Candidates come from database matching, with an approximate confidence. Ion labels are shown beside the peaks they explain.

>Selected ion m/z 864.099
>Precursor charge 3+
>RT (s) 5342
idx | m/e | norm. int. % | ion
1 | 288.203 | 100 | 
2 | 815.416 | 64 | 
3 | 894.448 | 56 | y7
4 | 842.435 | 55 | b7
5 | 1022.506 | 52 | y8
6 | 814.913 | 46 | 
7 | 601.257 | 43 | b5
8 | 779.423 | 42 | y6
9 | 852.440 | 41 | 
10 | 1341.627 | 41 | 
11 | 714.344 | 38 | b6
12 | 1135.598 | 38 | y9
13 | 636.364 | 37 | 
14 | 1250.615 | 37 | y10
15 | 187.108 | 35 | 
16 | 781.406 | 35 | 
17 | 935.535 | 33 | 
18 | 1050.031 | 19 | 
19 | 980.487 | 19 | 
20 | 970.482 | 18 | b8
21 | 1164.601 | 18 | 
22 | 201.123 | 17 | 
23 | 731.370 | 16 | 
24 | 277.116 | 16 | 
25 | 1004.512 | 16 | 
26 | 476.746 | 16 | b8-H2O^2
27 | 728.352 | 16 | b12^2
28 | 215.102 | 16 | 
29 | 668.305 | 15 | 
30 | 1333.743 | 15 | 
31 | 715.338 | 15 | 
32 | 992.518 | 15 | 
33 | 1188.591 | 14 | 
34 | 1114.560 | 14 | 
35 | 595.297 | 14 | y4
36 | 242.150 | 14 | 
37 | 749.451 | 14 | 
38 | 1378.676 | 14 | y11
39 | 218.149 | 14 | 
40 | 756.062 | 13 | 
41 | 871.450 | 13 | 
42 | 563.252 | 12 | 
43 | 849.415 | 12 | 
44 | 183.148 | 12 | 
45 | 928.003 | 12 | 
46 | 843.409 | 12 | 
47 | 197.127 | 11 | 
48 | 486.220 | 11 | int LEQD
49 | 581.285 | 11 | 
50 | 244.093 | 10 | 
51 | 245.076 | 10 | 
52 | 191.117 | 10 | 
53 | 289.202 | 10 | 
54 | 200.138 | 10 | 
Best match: DREAELKQLEQDIQDIAC[Carbamidomethyl]IFR, probability 99%
Chemical formula: C110H180N32O38S
Matched intensity: 34%

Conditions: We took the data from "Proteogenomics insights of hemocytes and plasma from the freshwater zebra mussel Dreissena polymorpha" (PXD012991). The sample originates from Dreissena polymorpha. Protease: trypsin. Instrument of acquisition: Q Exactive.